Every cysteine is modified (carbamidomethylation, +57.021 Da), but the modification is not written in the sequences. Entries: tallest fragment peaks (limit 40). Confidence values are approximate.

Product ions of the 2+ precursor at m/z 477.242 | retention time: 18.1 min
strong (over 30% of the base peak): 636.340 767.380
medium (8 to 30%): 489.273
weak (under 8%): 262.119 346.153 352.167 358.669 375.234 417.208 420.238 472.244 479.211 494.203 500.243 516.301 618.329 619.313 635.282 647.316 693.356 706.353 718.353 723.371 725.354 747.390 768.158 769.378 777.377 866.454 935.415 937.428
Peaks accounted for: 375.234 [y3 +TVR], 489.273 [y4 +N], 636.340 [y5 +F], 767.380 [y6 +M], 866.454 [y7 +V], 472.244 [y4-NH3], 618.329 [y5-H2O], 619.313 [y5-NH3], 494.203 [int. MFNT]
Plausible peptides:
1. SVMFNTVR: 0.99
Mods: none
Formula: C41H68N12O12S
Theoretical neutral mass: 952.4800 Da
Intensity explained: 83%
Source protein: Het-C-domain-containing protein (PDIGIT_LOCUS12639, A0A9W4UNZ0)
Taxon: Periconia digitata
Measured neutral mass: 952.469 Da
Order not shown by the fragments: T6-R8

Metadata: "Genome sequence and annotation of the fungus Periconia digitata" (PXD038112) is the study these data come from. The material is from Periconia digitata. Experimental condition: strain: Y3 (CNCM I-4278); material: mycelium. Digestion protease: trypsin. Acquired on timsTOF Pro.